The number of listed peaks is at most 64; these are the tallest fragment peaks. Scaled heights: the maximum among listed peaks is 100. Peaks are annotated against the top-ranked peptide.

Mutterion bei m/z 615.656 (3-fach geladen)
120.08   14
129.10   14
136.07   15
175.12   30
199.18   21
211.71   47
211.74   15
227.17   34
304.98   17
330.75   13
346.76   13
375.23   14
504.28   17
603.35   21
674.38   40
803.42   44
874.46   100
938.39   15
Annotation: 175.12 = y1 +R | 375.23 = y3 +LS | 504.28 = y4 +E | 603.35 = y5 +V | 674.38 = y6 +A | 803.42 = y7 +E | 874.46 = y8 +A | 227.17 = b2 +LL | 199.18 = a2
Top hit: LLANMTNNVAEAVELSR (99%)
Chemical formula: C77H133N23O27S | Calculated monoisotopic mass: 1843.9462 Da | Explained intensity: 66% | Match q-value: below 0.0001 | Order taken from the database: A3-V9, L15-S16

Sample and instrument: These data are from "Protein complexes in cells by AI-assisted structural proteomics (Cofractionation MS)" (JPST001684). The sample comes from Bacillus subtilis subsp. subtilis str. 168. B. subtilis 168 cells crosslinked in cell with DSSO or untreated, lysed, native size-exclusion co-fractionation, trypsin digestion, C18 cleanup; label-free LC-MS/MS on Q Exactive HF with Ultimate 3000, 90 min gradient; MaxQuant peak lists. Sample conditions: strain: 168. Peptides were produced with trypsin as the protease.